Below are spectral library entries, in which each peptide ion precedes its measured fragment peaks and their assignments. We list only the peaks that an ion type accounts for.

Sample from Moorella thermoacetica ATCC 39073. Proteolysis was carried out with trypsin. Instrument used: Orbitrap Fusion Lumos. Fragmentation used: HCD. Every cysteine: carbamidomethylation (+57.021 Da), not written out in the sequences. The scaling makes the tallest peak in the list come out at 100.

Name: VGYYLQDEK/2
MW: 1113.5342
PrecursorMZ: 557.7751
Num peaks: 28
129.103 10 a2
130.087 2 y1-17
136.076 100 imm. Y
147.113 5 y1
157.097 14 b2
242.150 3 internal LQ
244.093 3 internal QD
249.160 9 internal YL-28
258.145 10 y2-18
276.155 14 y2
277.155 4 internal YL
299.139 20 internal YY-28
320.160 13 b3
327.133 7 internal YY
357.175 5 internal LQD
384.156 12 internal GYY
391.183 19 y3
455.229 5 a4
483.221 2 b4
486.222 2 internal LQDE
497.238 5 internal GYYL
501.230 10 y4-18
502.216 11 y4-17
519.241 23 y4
632.326 58 y5
795.388 67 y6
958.451 26 y7
1015.473 77 y8
Confidence in the match: near certain, 99%